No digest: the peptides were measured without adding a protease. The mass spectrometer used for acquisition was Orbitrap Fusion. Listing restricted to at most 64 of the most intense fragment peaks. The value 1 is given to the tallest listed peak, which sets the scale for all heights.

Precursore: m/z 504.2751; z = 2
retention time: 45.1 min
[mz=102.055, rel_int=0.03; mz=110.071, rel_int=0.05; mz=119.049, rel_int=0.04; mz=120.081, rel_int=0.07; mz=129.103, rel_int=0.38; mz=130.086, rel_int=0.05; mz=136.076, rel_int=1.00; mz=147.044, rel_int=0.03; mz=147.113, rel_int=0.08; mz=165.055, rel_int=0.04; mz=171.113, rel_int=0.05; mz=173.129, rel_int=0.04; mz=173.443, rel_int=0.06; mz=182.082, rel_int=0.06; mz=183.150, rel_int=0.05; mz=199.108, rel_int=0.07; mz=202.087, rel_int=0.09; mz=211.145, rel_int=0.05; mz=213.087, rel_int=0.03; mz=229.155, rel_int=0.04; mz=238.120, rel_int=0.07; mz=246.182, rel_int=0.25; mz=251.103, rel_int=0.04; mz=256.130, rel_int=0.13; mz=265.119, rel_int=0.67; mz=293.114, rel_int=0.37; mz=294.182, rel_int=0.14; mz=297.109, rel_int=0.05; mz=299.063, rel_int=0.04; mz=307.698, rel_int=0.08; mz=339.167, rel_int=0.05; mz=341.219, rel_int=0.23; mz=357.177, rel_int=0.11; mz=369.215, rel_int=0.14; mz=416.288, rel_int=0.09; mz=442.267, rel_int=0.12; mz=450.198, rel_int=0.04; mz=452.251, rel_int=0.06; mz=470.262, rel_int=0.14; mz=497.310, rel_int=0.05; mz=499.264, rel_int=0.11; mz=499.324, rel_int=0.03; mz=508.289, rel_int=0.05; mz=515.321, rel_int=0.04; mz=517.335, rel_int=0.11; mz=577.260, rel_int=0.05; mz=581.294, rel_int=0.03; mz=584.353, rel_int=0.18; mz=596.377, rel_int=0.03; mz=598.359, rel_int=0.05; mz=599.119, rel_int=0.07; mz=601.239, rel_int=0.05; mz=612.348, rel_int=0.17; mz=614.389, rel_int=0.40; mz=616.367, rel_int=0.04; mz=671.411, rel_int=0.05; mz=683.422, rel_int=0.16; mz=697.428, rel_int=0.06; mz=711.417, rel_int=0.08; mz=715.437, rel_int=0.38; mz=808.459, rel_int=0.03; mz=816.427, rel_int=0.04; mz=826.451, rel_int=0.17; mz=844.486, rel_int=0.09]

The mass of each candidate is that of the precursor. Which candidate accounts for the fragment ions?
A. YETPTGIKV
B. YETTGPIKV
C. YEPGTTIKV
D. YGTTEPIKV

A: YETPTGIKV. b and y ions with a match: 8 for A, 6 for B, 4 for C and 2 for D.

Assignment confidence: firm, 99%
Fragment matches: 136.076 [imm. Y]; 265.119 [a2]; 614.389 [y6]; 715.437 [y7]; 293.114 [b2]; 246.182 [y2]; 369.215 [PTGI internal]; 256.130 [PTG internal]; 357.177 [TPTG internal]; 517.335 [y5]; 844.486 [y8]; 416.288 [y4]; 307.698 [y6++]; 238.120 [PTG-H2O internal]; 199.108 [TP internal]; 697.428 [y7-H2O]; 171.113 [GI internal]; 497.310 [PTGIK internal]; 229.155 [y2-NH3]; 102.055 [imm. E]; 596.377 [y6-H2O]; 499.324 [y5-H2O]